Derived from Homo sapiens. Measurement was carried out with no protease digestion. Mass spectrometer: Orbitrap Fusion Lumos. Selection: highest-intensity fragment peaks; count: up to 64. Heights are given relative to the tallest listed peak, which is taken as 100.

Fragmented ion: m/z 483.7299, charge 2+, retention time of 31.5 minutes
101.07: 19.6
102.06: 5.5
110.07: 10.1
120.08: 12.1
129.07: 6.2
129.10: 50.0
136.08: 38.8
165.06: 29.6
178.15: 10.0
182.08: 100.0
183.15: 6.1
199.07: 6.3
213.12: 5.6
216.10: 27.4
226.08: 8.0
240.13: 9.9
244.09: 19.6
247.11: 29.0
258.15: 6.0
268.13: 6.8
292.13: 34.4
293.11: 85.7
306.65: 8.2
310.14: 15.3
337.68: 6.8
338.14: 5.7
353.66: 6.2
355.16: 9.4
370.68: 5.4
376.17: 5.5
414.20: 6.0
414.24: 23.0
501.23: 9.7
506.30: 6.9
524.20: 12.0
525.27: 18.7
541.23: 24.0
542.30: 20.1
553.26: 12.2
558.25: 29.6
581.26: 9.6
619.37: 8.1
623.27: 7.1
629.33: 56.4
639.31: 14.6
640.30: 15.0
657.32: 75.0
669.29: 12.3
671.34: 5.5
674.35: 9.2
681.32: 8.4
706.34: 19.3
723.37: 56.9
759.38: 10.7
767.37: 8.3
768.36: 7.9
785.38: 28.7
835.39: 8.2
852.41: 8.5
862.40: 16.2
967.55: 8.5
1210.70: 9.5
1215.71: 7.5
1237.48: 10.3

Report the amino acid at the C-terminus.
Tyrosine, written Y.

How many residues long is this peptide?
The peptide is 8 residues long.

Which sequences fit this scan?
NEKEGVQY (confident)

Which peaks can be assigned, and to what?
y1: 182.08
y2: 310.14
y6: 723.37
y7: 852.41
b2: 244.09
b4: 501.23
b5: 558.25
b6: 657.32
b7: 785.38
y2-H2O: 292.13
y2-NH3: 293.11
y6-NH3: 706.34
y7-NH3: 835.39
b2-H2O: 226.08
b3-NH3: 355.16
b5-NH3: 541.23
b6-H2O: 639.31
b6-NH3: 640.30
b7-H2O: 767.37
b7-NH3: 768.36
a2: 216.10
a6: 629.33
int. EK-H2O: 240.13
int. EK: 258.15
int. EGVQ: 414.20
int. KEGV: 414.24
immonium Q: 101.07
immonium E: 102.06
immonium Y: 136.08

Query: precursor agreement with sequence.
Against the calculated m/z of 483.7300, the error is -0.2 ppm.

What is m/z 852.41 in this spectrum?
The signal at m/z 852.41 corresponds to y7, namely the last 7 residues (EKEGVQY), charge 1+.